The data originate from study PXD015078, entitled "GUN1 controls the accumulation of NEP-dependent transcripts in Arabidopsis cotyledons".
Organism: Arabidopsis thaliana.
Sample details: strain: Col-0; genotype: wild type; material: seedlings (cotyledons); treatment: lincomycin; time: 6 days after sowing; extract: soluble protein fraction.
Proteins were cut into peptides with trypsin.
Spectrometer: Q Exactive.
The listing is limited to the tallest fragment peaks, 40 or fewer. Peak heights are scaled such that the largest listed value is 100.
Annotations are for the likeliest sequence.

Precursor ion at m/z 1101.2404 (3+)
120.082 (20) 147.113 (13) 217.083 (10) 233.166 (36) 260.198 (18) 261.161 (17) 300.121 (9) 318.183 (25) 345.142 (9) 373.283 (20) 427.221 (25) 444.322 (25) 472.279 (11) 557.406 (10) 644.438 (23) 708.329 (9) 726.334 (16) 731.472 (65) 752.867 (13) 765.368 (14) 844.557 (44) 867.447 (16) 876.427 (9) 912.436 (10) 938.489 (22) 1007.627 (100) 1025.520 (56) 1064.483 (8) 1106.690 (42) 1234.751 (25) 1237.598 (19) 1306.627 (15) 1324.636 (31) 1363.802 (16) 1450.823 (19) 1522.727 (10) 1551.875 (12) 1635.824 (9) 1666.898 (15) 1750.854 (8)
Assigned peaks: y1 at 147.113, y2 at 260.198, y3 at 373.283, y4 at 444.322, y5 at 557.406, y6 at 644.438, y7 at 731.472, y8 at 844.557, y9 at 1007.627, y10 at 1106.690, y11 at 1234.751, y12 at 1363.802, y13 at 1450.823, y14 at 1551.875, y15 at 1666.898, b2 at 261.161, b3 at 318.183, b10 at 867.447, b11 at 938.489, b12 at 1025.520, b14 at 1237.598, b15 at 1324.636, b17 at 1522.727, b18 at 1635.824, b19 at 1750.854, b15-H2O at 1306.627, b17-H2O++ at 752.867, a2 at 233.166, int DT at 217.083, int SPD at 300.121, int SEQ at 345.142, int PTLD at 427.221, Imm-F at 120.082
ID: IFGAGGGLGHASPDSPTLDTSEQVYISSLALLK
Estimated confidence: 0.99
Elemental formula: C147H233N37O49; Calculated monoisotopic mass: 3300.6878 Da; Intensity explained: 91%; Backbone bonds with an ion: 23 of 32; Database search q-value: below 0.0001; Source protein: 26S proteasome non-ATPase regulatory subunit 14 homolog (RPN11, Q9LT08); Location: 7-39; Neutral mass: 3300.699 Da; Order not fixed by the main ion series: I1-F2, A4-H10, P13-D14, P16-T17